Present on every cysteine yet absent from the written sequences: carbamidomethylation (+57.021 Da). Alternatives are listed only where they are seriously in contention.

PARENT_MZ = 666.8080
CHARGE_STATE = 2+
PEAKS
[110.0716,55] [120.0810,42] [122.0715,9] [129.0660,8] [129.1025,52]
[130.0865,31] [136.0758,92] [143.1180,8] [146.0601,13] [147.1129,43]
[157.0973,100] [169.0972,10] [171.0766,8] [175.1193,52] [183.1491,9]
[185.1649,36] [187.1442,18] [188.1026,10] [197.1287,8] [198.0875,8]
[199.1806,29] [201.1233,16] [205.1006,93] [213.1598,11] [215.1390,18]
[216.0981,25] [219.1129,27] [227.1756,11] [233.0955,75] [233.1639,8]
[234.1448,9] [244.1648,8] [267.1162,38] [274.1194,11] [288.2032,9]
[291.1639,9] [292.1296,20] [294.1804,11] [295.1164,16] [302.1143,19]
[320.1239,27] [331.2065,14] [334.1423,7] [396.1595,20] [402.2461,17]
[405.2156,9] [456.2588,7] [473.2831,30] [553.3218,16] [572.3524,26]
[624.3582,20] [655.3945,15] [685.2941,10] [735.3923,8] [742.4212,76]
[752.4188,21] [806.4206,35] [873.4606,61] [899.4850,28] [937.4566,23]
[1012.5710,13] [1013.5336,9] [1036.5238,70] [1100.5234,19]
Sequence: TMYMSM(+15.99)VAAGVR (0.99)
Modifications: oxidation on M6 | Elemental formula: C55H93N15O17S3 | Theoretical neutral mass: 1331.6036 Da | Precursor mass error: -1.6 ppm | Matched intensity: 43% | Bonds covered: 8 of 11 | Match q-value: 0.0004
Identified fragments:
ion	m/z
Y immonium	136.0758
y1	175.1193
a2	205.1006
b2	233.0955
y3	331.2065
internal SM(+15.99)V	334.1423
b3	396.1595
y4	402.2461
y5-NH3	456.2588
y5	473.2831
y6	572.3524
y8-CH4SO	742.4212
y8	806.4206
y9-CH4SO	873.4606
y9	937.4566
y10-CH4SO	1036.5238
y10	1100.5234

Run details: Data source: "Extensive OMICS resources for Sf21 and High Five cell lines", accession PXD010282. The study covers Spodoptera frugiperda and Trichoplusia ni. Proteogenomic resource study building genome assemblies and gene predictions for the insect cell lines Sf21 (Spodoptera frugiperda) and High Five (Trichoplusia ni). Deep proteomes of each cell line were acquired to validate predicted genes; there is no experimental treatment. The sample: strain: Sf21; material: cells; extract: tryptic peptides, high pH reversed-phase prefractionated; method: MaxQuant Andromeda peak list, HCD FTMS. Proteins were digested with trypsin. These are deconvoluted peaks, so an ion of higher charge, the precursor included, can appear at its 1+ m/z.